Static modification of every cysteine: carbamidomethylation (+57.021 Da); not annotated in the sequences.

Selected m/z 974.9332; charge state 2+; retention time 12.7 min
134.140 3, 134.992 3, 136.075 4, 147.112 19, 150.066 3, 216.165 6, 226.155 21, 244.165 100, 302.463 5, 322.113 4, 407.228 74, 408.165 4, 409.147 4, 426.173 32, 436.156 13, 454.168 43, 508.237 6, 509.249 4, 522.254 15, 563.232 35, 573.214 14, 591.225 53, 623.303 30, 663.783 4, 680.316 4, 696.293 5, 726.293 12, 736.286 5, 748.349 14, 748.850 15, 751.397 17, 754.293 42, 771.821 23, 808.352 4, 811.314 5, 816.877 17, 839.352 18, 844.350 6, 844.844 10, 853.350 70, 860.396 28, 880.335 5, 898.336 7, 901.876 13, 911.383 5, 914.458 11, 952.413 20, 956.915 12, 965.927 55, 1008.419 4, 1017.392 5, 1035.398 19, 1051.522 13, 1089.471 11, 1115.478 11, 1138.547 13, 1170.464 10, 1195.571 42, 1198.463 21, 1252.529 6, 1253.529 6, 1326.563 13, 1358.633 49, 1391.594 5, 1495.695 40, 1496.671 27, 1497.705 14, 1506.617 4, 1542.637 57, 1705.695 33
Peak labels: [(147.11, "y1 +K"), (244.17, "y2 +P"), (407.23, "y3 +Y"), (522.25, "y4 +D"), (623.30, "y5 +T"), (751.40, "y6 +K"), (914.46, "y7 +Y"), (1051.52, "y8 +H"), (1138.55, "y9 +S"), (1195.57, "y10 +G"), (1358.63, "y11 +Y"), (1495.70, "y12 +H"), (748.35, "y12++"), (816.88, "y13++ +H"), (860.40, "y14++ +S"), (454.17, "b5"), (591.23, "b6 +H"), (754.29, "b7 +Y"), (811.31, "b8 +G"), (898.34, "b9 +S"), (1035.40, "b10 +H"), (1198.46, "b11 +Y"), (1326.56, "b12 +K"), (663.78, "b12++"), (1542.64, "b14 +TD"), (771.82, "b14++"), (1705.70, "b15 +Y"), (853.35, "b15++"), (901.88, "b16++ +P"), (226.16, "y2-H2O"), (436.16, "b5-H2O"), (573.21, "b6-H2O"), (736.29, "b7-H2O"), (880.34, "b9-H2O"), (1017.39, "b10-H2O"), (844.35, "b15-H2O++"), (844.84, "b15-NH3++"), (426.17, "a5"), (563.23, "a6"), (726.29, "a7"), (1170.46, "a11"), (965.93, "precursor-H2O++"), (508.24, "internal-YKTD"), (136.08, "immonium Y"), (748.85, "y12++ isotope")]
Candidate sequences: {"GGDSHHYGSHYKTDYPK": "secure, 99%"}
Modifications: none | Calculated mass: 1947.8500 Da | Mass error: +1.0 ppm | Explained intensity: 86% | Backbone bonds with an ion: 14 of 16 | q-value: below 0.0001 | Species: Nasonia vitripennis | Order taken from the database: G1-D3

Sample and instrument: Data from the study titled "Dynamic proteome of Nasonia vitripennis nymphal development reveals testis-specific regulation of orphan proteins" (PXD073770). The sample material stems from Nasonia vitripennis. The sample was digested using trypsin. The instrument in this experiment was Q Exactive HF.